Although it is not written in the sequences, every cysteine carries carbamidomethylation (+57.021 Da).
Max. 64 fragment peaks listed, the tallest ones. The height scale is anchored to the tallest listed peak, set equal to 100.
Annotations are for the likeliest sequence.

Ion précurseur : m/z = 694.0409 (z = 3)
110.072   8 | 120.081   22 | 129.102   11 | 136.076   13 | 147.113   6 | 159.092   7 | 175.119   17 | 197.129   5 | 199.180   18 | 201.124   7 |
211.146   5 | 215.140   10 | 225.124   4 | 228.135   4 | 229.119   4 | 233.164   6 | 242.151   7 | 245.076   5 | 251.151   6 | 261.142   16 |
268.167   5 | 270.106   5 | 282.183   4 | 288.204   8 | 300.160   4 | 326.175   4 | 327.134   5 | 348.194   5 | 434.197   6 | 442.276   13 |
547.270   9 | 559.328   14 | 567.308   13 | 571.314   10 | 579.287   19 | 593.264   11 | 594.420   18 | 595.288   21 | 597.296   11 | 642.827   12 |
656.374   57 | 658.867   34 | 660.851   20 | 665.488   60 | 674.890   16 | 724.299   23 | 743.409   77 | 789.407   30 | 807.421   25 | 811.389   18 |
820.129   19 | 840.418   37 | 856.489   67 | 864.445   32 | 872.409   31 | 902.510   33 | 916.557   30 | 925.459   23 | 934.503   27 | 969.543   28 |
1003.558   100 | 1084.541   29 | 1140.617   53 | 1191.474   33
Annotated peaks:
110.072  imm(H)
120.081  imm(F)
175.119  y1
199.180  a2
348.194  int(FLS)
656.374  y6
660.851  b11-NH3^2
743.409  y7
856.489  y8
1003.558  y9
1140.617  y10
Ranking:
#1 LLQLDDELHFLSPPSLSR - probable
Mods: none | Elemental formula: C94H150N24O29 | Explained intensity: 35% | Backbone bonds with an ion: 6 of 17 | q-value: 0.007 | Species: Toxoplasma gondii | Observed mass: 2079.101 Da | Stretches of unproven order: L1-L8, P13-S17

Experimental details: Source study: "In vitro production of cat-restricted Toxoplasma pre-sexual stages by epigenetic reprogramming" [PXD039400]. The study covers Homo sapiens and Toxoplasma gondii RH. The sample: strain: RH AP2XII-1 mAID / AP2XI-2 mAID; material: infected human foreskin fibroblast cells; genotype: AP2XII-1 and AP2XI-2 conditional double knockdown (auxin-inducible degron); treatment: indole-3-acetic acid (AP2 depletion); time: 48 h; medium: DMEM with 10% fetal bovine serum. The proteins had been digested by trypsin. The spectra were recorded on Q Exactive HF.